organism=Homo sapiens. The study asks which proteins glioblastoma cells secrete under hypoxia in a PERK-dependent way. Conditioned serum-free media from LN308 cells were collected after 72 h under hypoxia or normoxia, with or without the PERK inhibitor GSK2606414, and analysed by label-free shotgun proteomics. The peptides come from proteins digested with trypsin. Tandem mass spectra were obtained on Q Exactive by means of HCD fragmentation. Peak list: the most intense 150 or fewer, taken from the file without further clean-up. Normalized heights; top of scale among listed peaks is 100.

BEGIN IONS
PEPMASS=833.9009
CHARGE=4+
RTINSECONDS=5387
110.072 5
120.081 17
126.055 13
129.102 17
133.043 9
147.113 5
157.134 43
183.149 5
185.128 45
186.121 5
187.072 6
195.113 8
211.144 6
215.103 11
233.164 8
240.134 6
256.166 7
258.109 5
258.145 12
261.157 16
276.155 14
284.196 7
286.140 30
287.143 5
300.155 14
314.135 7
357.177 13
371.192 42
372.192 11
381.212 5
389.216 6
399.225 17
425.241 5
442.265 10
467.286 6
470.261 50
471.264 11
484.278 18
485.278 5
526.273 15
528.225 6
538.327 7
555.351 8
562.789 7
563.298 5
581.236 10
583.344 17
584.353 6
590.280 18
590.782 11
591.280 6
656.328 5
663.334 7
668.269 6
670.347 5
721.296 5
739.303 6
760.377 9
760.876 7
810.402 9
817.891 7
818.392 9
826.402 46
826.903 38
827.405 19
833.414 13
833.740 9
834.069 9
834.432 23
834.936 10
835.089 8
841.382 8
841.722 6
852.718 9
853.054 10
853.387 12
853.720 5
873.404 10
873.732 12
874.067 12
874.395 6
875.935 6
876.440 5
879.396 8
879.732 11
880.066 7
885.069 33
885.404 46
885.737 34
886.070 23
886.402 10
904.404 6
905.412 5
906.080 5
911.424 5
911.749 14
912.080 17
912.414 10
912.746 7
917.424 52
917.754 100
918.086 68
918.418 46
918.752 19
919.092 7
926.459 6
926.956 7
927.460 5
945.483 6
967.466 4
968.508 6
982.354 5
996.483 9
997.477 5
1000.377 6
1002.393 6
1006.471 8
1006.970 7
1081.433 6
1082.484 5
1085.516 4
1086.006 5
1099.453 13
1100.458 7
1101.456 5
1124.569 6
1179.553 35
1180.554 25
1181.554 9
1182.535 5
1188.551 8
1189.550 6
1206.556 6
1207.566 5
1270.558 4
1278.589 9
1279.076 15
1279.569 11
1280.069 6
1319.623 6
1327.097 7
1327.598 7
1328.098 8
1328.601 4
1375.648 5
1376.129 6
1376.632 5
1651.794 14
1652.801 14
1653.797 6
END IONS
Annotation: H immonium = 110.072, F immonium = 120.081, C(cam) immonium = 133.043, a2 = 157.134, int(LP-CO) = 183.149, b2 = 185.128, int(DA) = 187.072, y3++ = 195.113, int(LP) = 211.144, int(VD) = 215.103, y2 = 261.157, b3 = 284.196, int(VDA) = 286.140, int(VDA) M+1 = 287.143, int(DAL) = 300.155, int(PTD) = 314.135, b4-H2O = 381.212, y3 = 389.216, b4 = 399.225, a5 = 442.265, b5 = 470.261, b5 M+1 = 471.264, y4 = 526.273, a6 = 555.351, y8++ = 562.789, int(PPPC[+57.0215]E) = 581.236, b6 = 583.344, b6 M+1 = 584.353, int(PTDVDK) = 656.328, y5 = 663.334, int(PPPC[+57.0215]ES) = 668.269, y6 = 810.402, y13-NH3++ = 817.891, y13-NH3++ M+1 = 818.392, y13++ = 826.402, y13++ M+1 = 826.903, y13++ M+2 = 827.405, y21+++ = 852.718, y21+++ M+1 = 853.054, y21+++ M+2 = 853.387, y21+++ M+3 = 853.720, y14++ = 875.935, y14++ M+1 = 876.440, y22+++ = 885.069, y22+++ M+1 = 885.404, y22+++ M+2 = 885.737, y22+++ M+3 = 886.070, y23+++ = 917.424, y23+++ M+1 = 917.754, y23+++ M+2 = 918.086, y23+++ M+3 = 918.418, y15++ = 926.459, y15++ M+1 = 926.956, y15++ M+2 = 927.460, y7 = 996.483, y16++ = 1006.471, y16++ M+1 = 1006.970, y18++ = 1085.516, y8 = 1124.569, y21++ = 1278.589, y22++ = 1327.097, y22++ M+1 = 1327.598, y22++ M+2 = 1328.098, y22++ M+3 = 1328.601, y13 = 1651.794, y13 M+1 = 1652.801, y13 M+2 = 1653.797
Top candidate: AIVDALPPPC[+57.0215]ESAC[+57.0215]TVPTDVDKWFHHQKN
Est. probability: 99%
Elemental formula: C147H222N40O45S2
Monoisotopic mass: 3331.5754 Da
Intensity explained: 59%
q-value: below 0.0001
Protein's organism: Homo sapiens
Observed mass: 3331.574 Da